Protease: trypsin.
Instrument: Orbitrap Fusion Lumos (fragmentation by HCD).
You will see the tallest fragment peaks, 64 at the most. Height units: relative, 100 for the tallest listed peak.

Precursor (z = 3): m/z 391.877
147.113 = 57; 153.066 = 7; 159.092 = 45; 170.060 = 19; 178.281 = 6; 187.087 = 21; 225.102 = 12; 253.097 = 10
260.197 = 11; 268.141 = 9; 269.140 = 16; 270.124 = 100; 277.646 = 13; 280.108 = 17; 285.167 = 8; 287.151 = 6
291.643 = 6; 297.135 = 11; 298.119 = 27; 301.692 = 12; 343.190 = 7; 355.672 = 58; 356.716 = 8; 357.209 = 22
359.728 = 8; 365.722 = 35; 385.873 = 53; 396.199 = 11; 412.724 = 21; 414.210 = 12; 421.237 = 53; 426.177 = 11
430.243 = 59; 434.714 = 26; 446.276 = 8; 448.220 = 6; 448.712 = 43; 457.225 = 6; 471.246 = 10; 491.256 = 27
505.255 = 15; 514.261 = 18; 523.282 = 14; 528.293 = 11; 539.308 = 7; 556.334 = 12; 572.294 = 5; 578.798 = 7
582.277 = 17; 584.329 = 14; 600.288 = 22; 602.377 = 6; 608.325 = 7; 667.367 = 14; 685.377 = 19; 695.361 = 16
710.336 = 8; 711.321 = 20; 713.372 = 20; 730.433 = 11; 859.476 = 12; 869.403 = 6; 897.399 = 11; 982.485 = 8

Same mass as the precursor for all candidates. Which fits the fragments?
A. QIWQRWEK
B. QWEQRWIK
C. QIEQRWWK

(B)
Matched b and y ions per candidate: 3 for A, 11 for B and 3 for C.

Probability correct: 99%
Fragment ions: 147.113 y1, 159.092 imm(W), 260.197 y2, 285.167 internal QR, 287.151 a2, 297.135 b2-H2O, 298.119 b2-NH3, 301.692 y4^2, 343.190 internal RW, 355.672 b5-H2O^2, 357.209 y5-NH3^2, 365.722 y5^2, 385.873 precursor-H2O^3, 396.199 internal EQR-H2O, 414.210 internal EQR, 421.237 y6-H2O^2, 426.177 b3-H2O, 430.243 y6^2, 446.276 y3, 448.712 b6-H2O^2, 471.246 internal QRW, 505.255 b7-H2O^2, 514.261 b7^2, 523.282 y7^2, 584.329 internal QRWI, 600.288 internal WEQR, 602.377 y4, 710.336 b5-H2O, 711.321 b5-NH3, 730.433 y5, 859.476 y6, 897.399 b6-NH3